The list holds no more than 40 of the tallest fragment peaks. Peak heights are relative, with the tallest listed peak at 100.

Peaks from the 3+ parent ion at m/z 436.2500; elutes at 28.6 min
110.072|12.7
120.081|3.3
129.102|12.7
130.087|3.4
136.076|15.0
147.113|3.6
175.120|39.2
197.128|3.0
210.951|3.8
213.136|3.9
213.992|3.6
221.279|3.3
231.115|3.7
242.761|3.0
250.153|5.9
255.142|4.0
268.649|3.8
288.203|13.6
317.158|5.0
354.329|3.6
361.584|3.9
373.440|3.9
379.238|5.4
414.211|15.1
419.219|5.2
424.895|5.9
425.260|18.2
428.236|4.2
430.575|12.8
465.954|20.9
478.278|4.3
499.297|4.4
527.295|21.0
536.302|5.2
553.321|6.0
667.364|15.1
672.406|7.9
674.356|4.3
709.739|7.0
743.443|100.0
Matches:
1) QREILNQHLR (0.99)
Monoisotopic mass: 1305.7266 Da
From protein: Nuclear receptor coactivator 2 (NCOA2, Q15596)
Protein positions: 1239-1248
Protein's organism: Homo sapiens
Observed mass: 1305.728 Da
Labelled peaks: 110.072 [H immonium], 175.120 [y1], 213.136 [y3²⁺], 255.142 [b4-H2O²⁺], 268.649 [y4-NH3²⁺], 288.203 [y2], 414.211 [b3], 425.260 [y3], 430.575 [prec-NH3³⁺], 499.297 [a4], 527.295 [b4], 553.321 [y4], 667.364 [y5]

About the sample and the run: The biological material was derived from Homo sapiens. enzyme=trypsin. Precursors were fragmented using HCD.